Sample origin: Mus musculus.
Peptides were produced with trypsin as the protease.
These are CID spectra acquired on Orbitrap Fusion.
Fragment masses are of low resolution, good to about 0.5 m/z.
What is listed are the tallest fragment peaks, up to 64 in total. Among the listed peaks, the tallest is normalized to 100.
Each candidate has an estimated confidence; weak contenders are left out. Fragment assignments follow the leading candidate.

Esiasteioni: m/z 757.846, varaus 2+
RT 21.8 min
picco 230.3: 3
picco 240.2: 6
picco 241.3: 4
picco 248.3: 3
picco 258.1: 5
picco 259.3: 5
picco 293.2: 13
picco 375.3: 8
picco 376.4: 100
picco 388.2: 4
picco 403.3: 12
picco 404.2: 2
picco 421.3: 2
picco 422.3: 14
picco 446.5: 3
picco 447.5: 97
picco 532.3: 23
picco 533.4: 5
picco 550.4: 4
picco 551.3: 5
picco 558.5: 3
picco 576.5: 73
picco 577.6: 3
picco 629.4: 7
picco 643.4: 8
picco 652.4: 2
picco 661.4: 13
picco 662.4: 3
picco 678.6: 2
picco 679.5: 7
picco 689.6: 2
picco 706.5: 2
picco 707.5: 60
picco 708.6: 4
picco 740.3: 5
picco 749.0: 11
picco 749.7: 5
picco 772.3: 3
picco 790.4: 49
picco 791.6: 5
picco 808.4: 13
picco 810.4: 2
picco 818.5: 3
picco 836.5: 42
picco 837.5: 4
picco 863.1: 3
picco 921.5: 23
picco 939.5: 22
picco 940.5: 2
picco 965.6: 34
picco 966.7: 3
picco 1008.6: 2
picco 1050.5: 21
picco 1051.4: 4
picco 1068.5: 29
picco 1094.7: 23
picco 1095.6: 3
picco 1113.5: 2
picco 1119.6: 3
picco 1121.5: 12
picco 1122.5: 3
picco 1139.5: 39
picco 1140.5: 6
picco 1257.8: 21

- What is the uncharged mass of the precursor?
  Using (m/z − 1.00728) × 2, the mass is 1513.677 Da.

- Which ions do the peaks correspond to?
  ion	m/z
y1	376.4
y2	447.5
y3	576.5
y4	707.5
y5	836.5
y6	965.6
y7	1094.7
y8	1257.8
b2	258.1
b3	421.3
b4	550.4
b5	679.5
b6	808.4
b7	939.5
b8	1068.5
b9	1139.5
y3-18	558.5
y5-18	818.5
b2-18	240.2
b3-18	403.3
b4-18	532.3
b5-18	661.4
b6-18	790.4
b7-18	921.5
b8-18	1050.5
b9-18	1121.5
a2	230.3
prec-18^2	749.0
y3 isotope	577.6
y4 isotope	708.6
b6-18 isotope	791.6
y5 isotope	837.5
b7 isotope	940.5
y6 isotope	966.7
y7 isotope	1095.6
b9 isotope	1140.5

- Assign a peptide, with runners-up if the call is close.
  EQYEEEMEAK[TMT6plex], 0.99

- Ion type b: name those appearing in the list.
  b2, b3, b4, b5, b6, b7, b8 and b9.

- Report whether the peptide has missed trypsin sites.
  Count: 0.

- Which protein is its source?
  Myosin-6 (Myh6, Q02566), residues 1347 to 1356.

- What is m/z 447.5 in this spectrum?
  Peak m/z 447.5 -> y2: the last 2 residues (AK), charge 1+.